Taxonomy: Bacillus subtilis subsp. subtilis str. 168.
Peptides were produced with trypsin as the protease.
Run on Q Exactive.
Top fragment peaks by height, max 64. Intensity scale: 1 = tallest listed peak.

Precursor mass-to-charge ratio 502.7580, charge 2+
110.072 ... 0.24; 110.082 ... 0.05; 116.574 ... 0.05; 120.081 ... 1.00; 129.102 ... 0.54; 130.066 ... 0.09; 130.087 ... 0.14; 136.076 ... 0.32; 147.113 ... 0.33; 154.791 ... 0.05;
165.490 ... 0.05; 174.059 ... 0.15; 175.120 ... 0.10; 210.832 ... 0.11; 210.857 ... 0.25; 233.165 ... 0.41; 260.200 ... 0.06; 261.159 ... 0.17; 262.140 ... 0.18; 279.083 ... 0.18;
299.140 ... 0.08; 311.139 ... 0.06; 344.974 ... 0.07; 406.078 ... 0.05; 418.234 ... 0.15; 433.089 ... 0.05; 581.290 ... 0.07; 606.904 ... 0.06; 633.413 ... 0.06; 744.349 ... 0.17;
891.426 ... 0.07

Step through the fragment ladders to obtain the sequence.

The precursor is at m/z 502.7580, its charge is 2+, and its neutral mass is 1003.501 Da.

With water plus a proton (19.018) as the starting point, the y ladder from the C-terminus reads:
y1 147.113: +128.095 = K
y2 262.140: +115.027 = D
y(n) 418.234: +156.094 = maybe R, or G + V; order not shown
y(n) 581.290: +163.056 = Y
y(n) 744.349: +163.059 = Y
y(n) 891.426: +147.077 = F
Interval from the last y ion to the full peptide (MH+): 113.08 = L/I

Partial sequence: LFYY[156.094]DK. I and L are not distinguished.

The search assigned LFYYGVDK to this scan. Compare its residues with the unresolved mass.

GV accounts for the 156.094 gap (calc. 156.090).
Whole peptide: calculated 1003.501 Da, measured 1003.501.

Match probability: 0.99
Peak identities: 120.08 imm. F; 129.10 y1-H2O; 130.09 y1-NH3; 136.08 imm. Y; 147.11 y1; 233.17 a2; 261.16 b2; 262.14 y2; 311.14 internal FY; 418.23 y4; 581.29 y5; 744.35 y6; 891.43 y7